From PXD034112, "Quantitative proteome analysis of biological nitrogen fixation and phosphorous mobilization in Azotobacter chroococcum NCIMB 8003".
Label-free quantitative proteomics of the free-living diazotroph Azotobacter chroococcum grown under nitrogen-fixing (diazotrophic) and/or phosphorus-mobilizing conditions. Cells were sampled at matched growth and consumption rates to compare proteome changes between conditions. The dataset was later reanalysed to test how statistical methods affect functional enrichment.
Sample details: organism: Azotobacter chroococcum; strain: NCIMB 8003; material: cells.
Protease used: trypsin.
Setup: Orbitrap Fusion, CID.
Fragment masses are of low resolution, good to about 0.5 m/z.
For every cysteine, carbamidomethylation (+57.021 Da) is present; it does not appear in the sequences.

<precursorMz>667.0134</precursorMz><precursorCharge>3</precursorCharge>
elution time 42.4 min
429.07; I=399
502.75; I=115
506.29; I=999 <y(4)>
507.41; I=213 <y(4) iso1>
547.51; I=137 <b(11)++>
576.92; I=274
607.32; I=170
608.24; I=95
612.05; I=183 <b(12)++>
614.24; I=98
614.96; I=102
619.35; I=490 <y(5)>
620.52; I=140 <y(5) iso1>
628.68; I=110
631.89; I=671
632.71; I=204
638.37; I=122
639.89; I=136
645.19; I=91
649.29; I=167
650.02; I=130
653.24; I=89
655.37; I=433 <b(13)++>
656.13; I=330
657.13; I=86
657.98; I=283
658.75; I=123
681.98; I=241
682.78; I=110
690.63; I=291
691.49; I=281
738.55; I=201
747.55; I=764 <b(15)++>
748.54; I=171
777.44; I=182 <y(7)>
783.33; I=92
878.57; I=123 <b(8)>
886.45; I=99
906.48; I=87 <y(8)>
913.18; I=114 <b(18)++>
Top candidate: QHVQQSAVSGAESALPYAR
Confidence: fairly high
PTMs: none; Formula: C85H135N27O29; Precursor error: +13.2 ppm; Bonds covered: 7 of 18; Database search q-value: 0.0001; Observed mass: 1998.018 Da; Order not fixed by the main ion series: Q1-V8, S9-A11, P16-A18